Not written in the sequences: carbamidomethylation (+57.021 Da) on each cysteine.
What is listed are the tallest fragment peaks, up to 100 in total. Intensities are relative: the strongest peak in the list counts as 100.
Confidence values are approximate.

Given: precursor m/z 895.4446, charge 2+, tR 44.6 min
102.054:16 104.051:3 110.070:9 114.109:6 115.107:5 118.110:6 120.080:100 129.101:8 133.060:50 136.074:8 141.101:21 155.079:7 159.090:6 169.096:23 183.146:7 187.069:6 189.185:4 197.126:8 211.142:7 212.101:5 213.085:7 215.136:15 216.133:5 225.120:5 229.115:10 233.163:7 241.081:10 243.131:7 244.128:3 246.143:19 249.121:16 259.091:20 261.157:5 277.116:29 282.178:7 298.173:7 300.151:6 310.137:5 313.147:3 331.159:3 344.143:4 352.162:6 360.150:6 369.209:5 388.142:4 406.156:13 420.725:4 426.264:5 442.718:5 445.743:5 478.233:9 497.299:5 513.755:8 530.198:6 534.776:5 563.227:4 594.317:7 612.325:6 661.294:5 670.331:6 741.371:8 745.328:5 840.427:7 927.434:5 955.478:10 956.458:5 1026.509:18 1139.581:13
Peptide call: APLSKDEVDALFEELN
Est. probability: 99%
Calculated mass: 1788.8782 Da; Error: -2.0 ppm; Share of listed intensity explained: 79%; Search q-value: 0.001; Organism: Clonorchis sinensis; Precursor neutral mass: 1788.875 Da; Stretches of unproven order: A1-P2, F12-E14
Fragment annotation: 102.054 imm(E), 120.080 imm(F), 133.060 y1, 141.101 a2, 169.096 b2, 183.146 internal PL-CO, 187.069 internal DA, 211.142 internal PL, 215.136 internal EL-CO, 216.133 internal SK, 225.120 internal EL-H2O, 229.115 y2-NH3, 233.163 internal LF-CO, 241.081 internal EE-H2O, 243.131 internal EL, 244.128 internal KD, 246.143 y2, 249.121 internal FE-CO, 259.091 internal EE, 261.157 internal LF, 277.116 internal FE, 282.178 b3, 298.173 internal PLS, 300.151 internal DAL, 313.147 internal SKD-H2O, 331.159 internal SKD, 344.143 internal DEV, 369.209 b4, 406.156 internal FEE, 420.725 b8++, 426.264 internal PLSK, 478.233 b9++, 497.299 b5, 513.755 b10++, 594.317 b6-H2O, 612.325 b6, 670.331 internal PLSKDE, 741.371 b7, 840.427 b8, 955.478 b9, 1026.509 b10, 1139.581 b11

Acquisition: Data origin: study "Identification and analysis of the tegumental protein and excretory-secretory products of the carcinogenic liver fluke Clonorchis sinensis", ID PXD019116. The study's record names Rattus norvegicus and Clonorchis sinensis. The sample: time: adult stage. Proteins were digested with trypsin. Recorded on LTQ Orbitrap Elite.